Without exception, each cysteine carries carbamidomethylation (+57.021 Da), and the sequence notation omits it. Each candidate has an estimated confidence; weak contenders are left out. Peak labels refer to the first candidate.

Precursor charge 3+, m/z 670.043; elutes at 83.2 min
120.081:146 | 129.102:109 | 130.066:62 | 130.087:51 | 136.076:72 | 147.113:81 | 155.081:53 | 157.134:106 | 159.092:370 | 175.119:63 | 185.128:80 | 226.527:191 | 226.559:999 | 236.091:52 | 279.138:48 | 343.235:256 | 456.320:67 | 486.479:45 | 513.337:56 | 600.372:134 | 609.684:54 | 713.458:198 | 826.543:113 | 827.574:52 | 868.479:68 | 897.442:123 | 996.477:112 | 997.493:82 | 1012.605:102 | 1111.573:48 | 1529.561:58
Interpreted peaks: 129.102 = y1-H2O, 130.087 = y1-NH3, 147.113 = y1, 157.134 = a2, 159.092 = Imm-W, 185.128 = b2, 343.235 = y3, 456.320 = y4, 513.337 = y5, 600.372 = y6, 713.458 = y7, 826.543 = y8, 897.442 = b8
Best candidate: LAEDPKNEVWLLSGLPVK, probability 99%
Elemental formula: C93H150N22O27
Monoisotopic mass: 2007.1041 Da
Bond coverage: 9 of 17
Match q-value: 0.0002

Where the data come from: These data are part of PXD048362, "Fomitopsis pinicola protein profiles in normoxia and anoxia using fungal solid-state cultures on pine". The sample originates from Fomitopsis pinicola. Digestion: trypsin. The instrument used was Orbitrap Exploris 480.